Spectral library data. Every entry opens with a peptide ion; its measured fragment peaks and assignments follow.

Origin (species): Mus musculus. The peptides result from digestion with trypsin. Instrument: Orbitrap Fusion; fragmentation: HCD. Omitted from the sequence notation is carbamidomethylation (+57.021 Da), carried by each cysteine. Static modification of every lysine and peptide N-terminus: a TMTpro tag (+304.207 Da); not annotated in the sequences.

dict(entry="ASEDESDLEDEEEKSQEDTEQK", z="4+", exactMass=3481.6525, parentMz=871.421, mz_values=[102.055, 114.364, 121.854, 138.055, 138.398, 142.322, 149.453, 149.516, 149.526, 149.535, 149.544, 149.553, 149.564, 149.574, 149.584, 149.593, 149.601, 149.611, 149.629, 173.496, 173.503, 185.002, 187.781, 217.083, 230.171, 233.181, 240.100, 245.078, 261.016, 263.116, 305.216, 354.181, 372.458, 376.252, 388.289, 418.701, 451.322, 463.285, 497.163, 503.088, 552.555, 562.354, 579.381, 592.327, 707.355, 708.427, 741.764, 750.795, 807.168, 825.299, 836.399, 847.437, 850.145, 850.467, 906.487, 923.435, 1038.457, 1044.548, 1045.044, 1102.551, 1108.535, 1151.544, 1193.630, 1269.631], intensity_values=[193, 66, 72, 155, 94, 86, 100, 103, 142, 144, 307, 412, 945, 478, 346, 192, 109, 86, 92, 160, 220, 94, 89, 123, 181, 100, 105, 254, 113, 102, 326, 155, 132, 159, 288, 209, 649, 134, 107, 119, 121, 314, 356, 372, 726, 238, 218, 113, 189, 140, 197, 157, 172, 349, 147, 244, 999, 138, 216, 171, 240, 284, 191, 149], ann=["immonium E", "", "", "", "", "", "", "", "", "", "", "", "", "", "", "", "", "", "", "", "", "", "", "", "", "", "", "", "", "", "tag ion", "", "", "b1", "", "", "y1", "b2", "", "", "", "y2-NH3", "y2", "b3", "b4", "y3", "", "", "", "", "b5", "", "", "", "y5-H2O", "b6", "b7", "y12²⁺", "y12²⁺ M+1", "", "", "b8", "", ""])
Conf.: very high

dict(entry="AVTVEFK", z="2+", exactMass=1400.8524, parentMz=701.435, mz_values=[110.071, 120.081, 149.548, 149.555, 149.563, 149.571, 149.578, 149.586, 173.501, 230.170, 232.177, 233.181, 304.231, 305.215, 348.258, 376.253, 388.289, 404.285, 418.301, 447.326, 451.322, 475.322, 532.343, 538.355, 548.374, 554.302, 558.360, 576.370, 598.390, 647.446, 657.428, 668.931, 675.439, 679.422, 692.429, 709.422, 727.434, 776.485, 804.481, 826.504, 877.461, 886.546, 903.432, 923.553, 927.550, 938.952, 951.549, 969.560, 1026.618, 1097.655, 1168.698, 1169.688, 1172.698, 1175.721, 1180.732, 1181.733, 1222.710, 1223.706, 1228.733, 1229.715, 1239.734, 1240.728, 1244.736, 1246.745], intensity_values=[82, 48, 97, 100, 276, 139, 104, 50, 63, 378, 93, 162, 46, 330, 303, 914, 114, 64, 62, 126, 650, 675, 89, 102, 51, 46, 147, 619, 681, 92, 155, 219, 505, 45, 130, 113, 687, 73, 820, 308, 64, 47, 89, 47, 567, 95, 360, 60, 390, 177, 55, 107, 144, 60, 50, 59, 64, 80, 52, 50, 559, 999, 592, 780], ann=["", "immonium F", "", "", "", "", "", "", "", "", "", "", "", "tag ion", "a1", "b1", "", "", "", "a2", "y1", "b2", "", "", "a3", "", "b3-H2O", "b3", "y2", "a4", "b4-H2O", "", "b4", "", "prec-H2O²⁺", "y3-H2O", "y3", "a5", "b5", "y4", "", "", "", "a6", "y5", "", "b6", "", "y6", "", "", "", "", "", "", "", "", "", "", "", "", "", "", ""])
Conf.: very high

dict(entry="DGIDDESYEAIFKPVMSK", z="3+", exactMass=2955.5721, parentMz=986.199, mz_values=[100.465, 103.218, 105.972, 120.081, 136.076, 161.595, 169.133, 173.495, 173.504, 187.378, 191.462, 198.664, 230.170, 233.181, 254.205, 305.215, 388.289, 420.243, 451.321, 476.854, 476.903, 476.940, 476.973, 538.354, 590.349, 649.410, 669.395, 691.376, 705.379, 731.347, 820.399, 831.404, 833.510, 864.516, 865.516, 949.441, 1018.467, 1036.479, 1046.542, 1329.570, 1398.236, 1399.624, 1401.234, 1402.257, 1444.904, 1512.716, 1721.104, 1848.907], intensity_values=[52, 46, 54, 90, 163, 91, 89, 830, 859, 78, 64, 77, 146, 126, 94, 402, 276, 351, 394, 110, 120, 153, 175, 297, 223, 160, 239, 105, 205, 104, 163, 92, 125, 131, 999, 102, 116, 185, 259, 193, 149, 233, 139, 140, 120, 140, 103, 138], ann=["", "", "", "immonium F", "immonium Y", "", "", "", "", "", "", "", "", "", "", "tag ion", "", "b1", "y1", "", "", "", "", "y2", "b3", "y6²⁺", "y3", "", "b4", "", "b5", "", "", "", "y5", "b6", "b7-H2O", "b7", "b13²⁺", "", "", "b10", "", "", "", "b11", "", ""])
Conf.: very high

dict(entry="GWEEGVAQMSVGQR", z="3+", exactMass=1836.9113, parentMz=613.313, mz_values=[101.071, 102.055, 136.076, 149.548, 149.558, 149.564, 149.570, 149.576, 149.580, 173.498, 173.509, 175.119, 200.103, 279.171, 280.662, 289.698, 305.213, 326.146, 339.184, 343.174, 360.200, 362.238, 373.488, 400.021, 403.707, 414.769, 417.973, 425.805, 432.217, 451.324, 459.270, 490.328, 508.345, 520.323, 546.301, 547.351, 548.316, 627.366, 644.381, 649.363, 676.363, 677.351, 684.386, 701.956, 751.919, 765.917, 787.382, 788.374, 788.746, 801.435, 805.401, 811.287, 845.415, 859.405, 862.422, 863.425, 876.438, 934.493, 962.497, 975.505, 1033.531, 1116.436, 1161.586, 1210.026], intensity_values=[55, 119, 116, 112, 168, 314, 145, 47, 82, 251, 52, 101, 127, 46, 88, 44, 46, 70, 72, 85, 166, 129, 46, 44, 77, 47, 48, 58, 78, 72, 103, 57, 137, 53, 526, 64, 189, 55, 49, 66, 50, 717, 219, 49, 126, 88, 52, 179, 46, 125, 373, 46, 56, 56, 73, 999, 573, 84, 165, 58, 94, 51, 54, 62], ann=["immonium Q", "immonium E", "", "", "", "", "", "", "", "", "", "y1", "internal-AQ", "", "", "", "tag ion", "", "", "y3-NH3", "y3", "b1", "", "", "", "", "", "", "", "", "y4", "", "", "a2", "y5", "", "b2", "", "", "a3", "", "", "", "", "", "", "y7-H2O", "", "", "", "y7", "", "b5-H2O", "y8-NH3", "", "b5", "y8", "a6", "b6", "y9", "b7", "", "b8", ""])
Conf.: very high

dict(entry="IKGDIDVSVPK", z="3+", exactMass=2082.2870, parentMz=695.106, mz_values=[120.081, 136.076, 173.496, 173.505, 205.098, 230.171, 233.181, 249.161, 274.691, 279.099, 305.216, 318.182, 386.242, 387.238, 388.290, 392.183, 393.257, 404.284, 418.301, 425.806, 449.205, 451.322, 453.252, 511.328, 511.831, 538.354, 547.373, 548.376, 565.365, 568.374, 596.273, 625.387, 625.887, 647.444, 675.421, 680.393, 709.434, 709.932, 718.439, 718.937, 734.477, 754.477, 759.466, 768.473, 793.478, 833.541, 861.515, 908.505, 961.094, 961.588, 984.590, 1071.569, 1095.638, 1226.739, 1227.729, 1231.736, 1232.748, 1250.767, 1375.797, 1418.852, 1436.868, 1535.936, 1761.023, 1773.063], intensity_values=[56, 145, 241, 111, 113, 154, 79, 43, 66, 74, 212, 122, 57, 81, 162, 57, 51, 61, 95, 50, 48, 393, 43, 61, 360, 54, 60, 999, 214, 59, 47, 76, 574, 65, 191, 414, 55, 292, 46, 297, 90, 47, 93, 85, 168, 60, 48, 180, 95, 164, 41, 102, 52, 44, 50, 42, 57, 69, 41, 46, 74, 43, 50, 52], ann=["", "", "", "", "", "", "", "", "y2²⁺", "", "tag ion", "", "", "", "", "", "", "", "b1", "b2²⁺", "", "y1", "", "", "b4²⁺", "", "", "y2", "", "b5²⁺", "", "", "b6²⁺", "y3", "b7²⁺", "", "", "b8-H2O²⁺", "", "b8²⁺", "y4", "", "b9-H2O²⁺", "b9²⁺", "", "y5", "", "", "", "", "", "", "", "", "", "", "b6-H2O", "b6", "", "b8-H2O", "b8", "b9", "", ""])
Conf.: very high